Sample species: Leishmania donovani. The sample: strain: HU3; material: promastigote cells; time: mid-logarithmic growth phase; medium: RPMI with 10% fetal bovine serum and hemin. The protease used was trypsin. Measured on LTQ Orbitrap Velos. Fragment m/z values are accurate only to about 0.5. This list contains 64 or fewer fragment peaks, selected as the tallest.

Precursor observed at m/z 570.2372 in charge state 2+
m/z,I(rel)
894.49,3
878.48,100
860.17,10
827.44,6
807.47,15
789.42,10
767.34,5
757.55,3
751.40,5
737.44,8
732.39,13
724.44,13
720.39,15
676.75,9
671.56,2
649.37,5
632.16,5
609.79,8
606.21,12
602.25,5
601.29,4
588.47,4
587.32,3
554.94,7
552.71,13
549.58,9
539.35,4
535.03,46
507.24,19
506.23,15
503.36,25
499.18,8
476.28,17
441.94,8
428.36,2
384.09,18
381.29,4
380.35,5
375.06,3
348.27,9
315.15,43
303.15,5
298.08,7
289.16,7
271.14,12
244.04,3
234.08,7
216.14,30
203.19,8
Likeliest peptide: C[+57.0215]TASDEETAR
Match confidence: almost certain, 99%
Alternatives: nothing close
Formula: C42H70N14O21S | Precursor error: +3.3 ppm | Intensity explained: 39% | Bonds covered: 5 of 9 | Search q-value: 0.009 | Residues the ladder does not order: C1-T2, D5-E6, E7-T8, A9-R10
Identified fragments: 476.28 (y4), 720.39 (y6), 807.47 (y7), 878.48 (y8), 894.49 (b8), 587.32 (y5-H2O), 789.42 (y7-H2O), 244.04 (b2-H2O), 315.15 (b3-H2O), 234.08 (a2), 507.24 (a5)